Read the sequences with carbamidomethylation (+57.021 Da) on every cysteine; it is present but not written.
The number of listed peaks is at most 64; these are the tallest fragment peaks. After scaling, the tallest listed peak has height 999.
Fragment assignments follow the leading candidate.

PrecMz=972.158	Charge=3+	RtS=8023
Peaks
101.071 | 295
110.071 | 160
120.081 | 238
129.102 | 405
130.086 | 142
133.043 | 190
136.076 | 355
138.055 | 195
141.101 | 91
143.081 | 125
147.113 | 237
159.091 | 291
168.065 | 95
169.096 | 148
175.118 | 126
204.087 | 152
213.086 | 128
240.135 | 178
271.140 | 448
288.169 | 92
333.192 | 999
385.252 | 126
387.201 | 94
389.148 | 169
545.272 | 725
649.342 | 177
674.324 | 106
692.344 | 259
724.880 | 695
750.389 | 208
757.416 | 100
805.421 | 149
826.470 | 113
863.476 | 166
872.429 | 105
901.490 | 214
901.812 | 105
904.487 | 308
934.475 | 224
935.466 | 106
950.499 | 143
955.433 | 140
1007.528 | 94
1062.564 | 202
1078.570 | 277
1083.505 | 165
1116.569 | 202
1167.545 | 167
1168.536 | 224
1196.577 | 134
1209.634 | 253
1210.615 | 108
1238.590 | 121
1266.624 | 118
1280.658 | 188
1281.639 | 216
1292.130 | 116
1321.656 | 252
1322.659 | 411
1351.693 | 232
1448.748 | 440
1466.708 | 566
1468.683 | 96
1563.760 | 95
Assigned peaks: 147.113 -> y(1) +K; 333.192 -> y(2) +W; 545.272 -> y(4) +PD; 692.344 -> y(5) +F; 805.421 -> y(6) +L; 934.475 -> y(7) +E; 1062.564 -> y(8) +K; 1209.634 -> y(9) +F; 1280.658 -> y(10) +A; 1448.748 -> y(12) +PA; 724.880 -> y(12)^2+; 1322.659 -> y(24)^2+; 143.081 -> b(2) +AA; 271.140 -> b(3) +Q; 649.342 -> b(7); 750.389 -> b(8) +T; 863.476 -> b(9) +L; 950.499 -> b(10) +S; 1007.528 -> b(11) +G; 1078.570 -> b(12) +A; 1238.590 -> b(13) +C; 1351.693 -> b(14) +L; 1466.708 -> b(15) +D; 1563.760 -> b(16) +P; 129.102 -> y(1)-18; 130.086 -> y(1)-17; 674.324 -> y(5)-18; 141.101 -> internal-PA-28; 169.096 -> internal-PA; 213.086 -> internal-DP; 240.135 -> internal-PAA; 387.201 -> internal-PAAF; 389.148 -> internal-CLD; 101.071 -> imm Q; 110.071 -> imm H; 120.081 -> imm F; 133.043 -> imm C(cam); 159.091 -> imm W
Putative peptide: AAQIGAHTLSGACLDPAAFKELFPDWK, probability 0.99
Mods: only the fixed ones
Chemical formula: C133H200N34O38S
Explained intensity: 71%
Backbone bonds with an ion: 21 of 26
From protein: Electron transfer flavoprotein-ubiquinone oxidoreductase, mitochondrial (Etfdh, Q921G7)
Residues: 105-131
Observed mass: 2913.452 Da

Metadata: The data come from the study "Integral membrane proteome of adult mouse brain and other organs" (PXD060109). The sample analysed here came from Mus musculus. Enzymatic digestion was performed using trypsin.